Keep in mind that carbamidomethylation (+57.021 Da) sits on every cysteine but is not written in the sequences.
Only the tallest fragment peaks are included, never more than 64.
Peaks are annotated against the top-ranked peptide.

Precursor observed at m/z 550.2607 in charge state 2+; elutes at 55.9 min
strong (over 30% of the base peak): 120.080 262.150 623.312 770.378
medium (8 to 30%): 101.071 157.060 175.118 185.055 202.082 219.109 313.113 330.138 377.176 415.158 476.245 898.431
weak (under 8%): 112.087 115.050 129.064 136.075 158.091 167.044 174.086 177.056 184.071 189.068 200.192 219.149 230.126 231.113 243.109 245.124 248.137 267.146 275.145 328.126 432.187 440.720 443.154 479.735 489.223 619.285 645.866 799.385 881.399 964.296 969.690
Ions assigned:
101.071 → immonium Q
112.087 → immonium R-NH3
120.080 → immonium F
158.091 → y1-NH3
174.086 → a2
175.118 → y1
184.071 → b2-H2O
185.055 → b2-NH3
202.082 → b2
243.109 → internal NQ
245.124 → y2-NH3
262.150 → y2
313.113 → b3-NH3
330.138 → b3
377.176 → y3
440.720 → y7-H2O^2+
476.245 → y4
623.312 → y5
770.378 → y6
881.399 → y7-NH3
898.431 → y7
Best hit: SNQFFVDSR (confidence 0.99)
Mods: none; Elemental formula: C48H70N14O16; Monoisotopic mass: 1098.5094 Da; Error: -2.3 ppm; Intensity explained: 73%; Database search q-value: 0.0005; Precursor neutral mass: 1098.507 Da

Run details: The digest was prepared with trypsin. Which instrument and fragmentation? Q Exactive and HCD.